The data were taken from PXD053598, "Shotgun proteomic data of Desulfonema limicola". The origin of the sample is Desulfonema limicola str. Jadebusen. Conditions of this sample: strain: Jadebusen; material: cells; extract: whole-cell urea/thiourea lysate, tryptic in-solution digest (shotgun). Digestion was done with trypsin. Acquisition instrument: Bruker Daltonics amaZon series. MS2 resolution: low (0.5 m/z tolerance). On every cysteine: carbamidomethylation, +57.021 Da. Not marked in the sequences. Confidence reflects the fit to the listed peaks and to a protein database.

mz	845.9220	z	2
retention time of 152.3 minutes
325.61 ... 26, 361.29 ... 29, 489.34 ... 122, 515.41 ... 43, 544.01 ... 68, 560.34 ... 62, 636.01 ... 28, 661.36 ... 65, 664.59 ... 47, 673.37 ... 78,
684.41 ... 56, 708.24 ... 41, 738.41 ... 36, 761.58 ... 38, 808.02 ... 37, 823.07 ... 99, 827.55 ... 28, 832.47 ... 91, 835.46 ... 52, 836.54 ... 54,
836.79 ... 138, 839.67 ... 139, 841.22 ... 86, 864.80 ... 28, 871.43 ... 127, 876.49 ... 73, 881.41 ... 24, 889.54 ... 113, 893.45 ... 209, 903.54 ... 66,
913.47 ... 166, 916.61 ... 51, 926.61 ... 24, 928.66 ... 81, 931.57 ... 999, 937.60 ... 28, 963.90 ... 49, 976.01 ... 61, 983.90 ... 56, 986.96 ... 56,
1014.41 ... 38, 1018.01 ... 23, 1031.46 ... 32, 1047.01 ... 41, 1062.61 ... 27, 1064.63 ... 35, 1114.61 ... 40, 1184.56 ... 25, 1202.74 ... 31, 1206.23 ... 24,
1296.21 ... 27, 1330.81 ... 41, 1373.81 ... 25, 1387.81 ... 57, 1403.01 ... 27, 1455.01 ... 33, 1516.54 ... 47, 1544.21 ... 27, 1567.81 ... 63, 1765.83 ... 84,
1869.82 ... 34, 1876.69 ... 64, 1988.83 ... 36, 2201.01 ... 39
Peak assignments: y3 (361.29) | y4 (489.34) | y5 (560.34) | y6 (673.37) | y8 (931.57) | b6 (661.36) | b8 (889.54) | b11 (1202.74) | b12 (1330.81) | y8-H2O (913.47) | b8-H2O (871.43) | b10-NH3 (1114.61) | b11-H2O (1184.56) | a13 (1373.81) | precursor-H2O²⁺ (836.79)
Sequence: EVMSTLVEEIAQADR (0.99)
Modified residues: none | Formula: C70H119N19O27S | Cleavages seen: 7 of 14 | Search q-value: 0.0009 | Protein's organism: Desulfonema limicola | Stretches of unproven order: E1-L6, A13-R15